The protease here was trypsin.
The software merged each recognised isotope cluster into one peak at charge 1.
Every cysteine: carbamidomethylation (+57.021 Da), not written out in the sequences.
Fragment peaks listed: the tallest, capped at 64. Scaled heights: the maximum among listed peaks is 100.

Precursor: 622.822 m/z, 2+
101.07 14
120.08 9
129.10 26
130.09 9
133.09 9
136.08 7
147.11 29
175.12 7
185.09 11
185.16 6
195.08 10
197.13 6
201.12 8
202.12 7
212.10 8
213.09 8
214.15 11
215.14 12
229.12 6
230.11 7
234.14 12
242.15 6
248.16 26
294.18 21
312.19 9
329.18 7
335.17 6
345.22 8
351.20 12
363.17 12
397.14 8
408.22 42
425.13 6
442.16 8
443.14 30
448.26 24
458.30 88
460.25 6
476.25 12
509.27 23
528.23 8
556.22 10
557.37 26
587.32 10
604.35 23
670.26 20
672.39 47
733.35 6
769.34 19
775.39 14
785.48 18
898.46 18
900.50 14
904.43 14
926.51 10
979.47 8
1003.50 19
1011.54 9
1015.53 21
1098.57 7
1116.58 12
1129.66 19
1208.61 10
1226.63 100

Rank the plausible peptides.
QTDDIDVPLTK (99%)

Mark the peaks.
y1 +K = 147.11, y2 +T = 248.16, y4 +PL = 458.30, y5 +V = 557.37, y6 +D = 672.39, y7 +I = 785.48, y8 +D = 900.50, y9 +D = 1015.53, y10 +T = 1116.58, b2 +QT = 230.11, y1-H2O = 129.10, y1-NH3 = 130.09, y10-H2O = 1098.57, b2-H2O = 212.10, b2-NH3 = 213.09, b4-H2O = 442.16, b4-NH3 = 443.14, b5-NH3 = 556.22, b6-H2O = 670.26, b7-H2O = 769.34, b9-H2O = 979.47, a1 = 101.07, a2 = 202.12, int. VP = 197.13, int. DI-CO = 201.12, int. LT = 215.14, int. DI = 229.12, int. PLT-H2O = 294.18, int. PLT = 312.19

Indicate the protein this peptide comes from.
ATP synthase gamma chain, chloroplastic (ATPC, P29790, Nicotiana tabacum), residues 114 to 124 (not unique: other genes encoding it, 1).